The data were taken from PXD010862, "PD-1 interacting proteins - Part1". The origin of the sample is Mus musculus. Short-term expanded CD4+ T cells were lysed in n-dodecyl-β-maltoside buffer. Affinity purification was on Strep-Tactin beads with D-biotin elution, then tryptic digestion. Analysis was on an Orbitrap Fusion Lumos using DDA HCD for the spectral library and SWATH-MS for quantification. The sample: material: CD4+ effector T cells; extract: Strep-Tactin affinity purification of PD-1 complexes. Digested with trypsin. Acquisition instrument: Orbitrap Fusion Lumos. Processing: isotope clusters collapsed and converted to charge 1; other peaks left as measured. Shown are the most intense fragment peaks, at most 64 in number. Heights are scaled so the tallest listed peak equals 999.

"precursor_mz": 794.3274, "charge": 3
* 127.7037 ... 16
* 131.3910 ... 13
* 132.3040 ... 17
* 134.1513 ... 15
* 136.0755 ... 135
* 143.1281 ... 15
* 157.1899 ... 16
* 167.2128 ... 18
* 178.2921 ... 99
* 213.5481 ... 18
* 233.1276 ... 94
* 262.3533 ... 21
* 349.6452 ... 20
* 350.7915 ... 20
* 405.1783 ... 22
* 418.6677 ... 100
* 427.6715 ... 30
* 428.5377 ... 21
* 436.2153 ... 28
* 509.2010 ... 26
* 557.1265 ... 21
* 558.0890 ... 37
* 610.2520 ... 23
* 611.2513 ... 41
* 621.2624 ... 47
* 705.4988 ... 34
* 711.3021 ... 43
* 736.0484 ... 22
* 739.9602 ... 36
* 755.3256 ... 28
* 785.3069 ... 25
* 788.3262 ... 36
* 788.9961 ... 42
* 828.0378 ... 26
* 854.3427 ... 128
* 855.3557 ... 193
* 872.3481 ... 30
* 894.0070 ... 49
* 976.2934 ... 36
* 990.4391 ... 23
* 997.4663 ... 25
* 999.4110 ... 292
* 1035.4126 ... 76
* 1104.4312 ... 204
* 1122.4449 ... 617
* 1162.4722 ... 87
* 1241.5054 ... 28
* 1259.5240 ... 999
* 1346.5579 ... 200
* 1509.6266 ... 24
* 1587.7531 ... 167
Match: HGSGSGQSSSYSPYGSGSGW[Dioxidation]SSSR - 0.40
Observed mass: 2379.960 Da
What each peak is: 436.2153 -> y_4, 711.3021 -> y_6 +GW[Dioxidation], 855.3557 -> y_8 +GS, 999.4110 -> y_10 +GS, 1162.4722 -> y_11 +Y, 1259.5240 -> y_12 +P, 1346.5579 -> y_13 +S, 1509.6266 -> y_14 +Y, 611.2513 -> b_7, 349.6452 -> b_8^2+ +S, 785.3069 -> b_9 +S, 872.3481 -> b_10 +S, 1035.4126 -> b_11 +Y, 1122.4449 -> b_12 +S, 610.2520 -> b_13^2+ +P, 1241.5054 -> y_12-H2O, 621.2624 -> y_12-H2O^2+, 854.3427 -> b_10-H2O, 427.6715 -> b_10-H2O^2+, 509.2010 -> b_11-H2O^2+, 1104.4312 -> b_12-H2O, 788.3262 -> precursor-H2O^3+, 405.1783 -> internal-SPYG, 136.0755 -> imm Y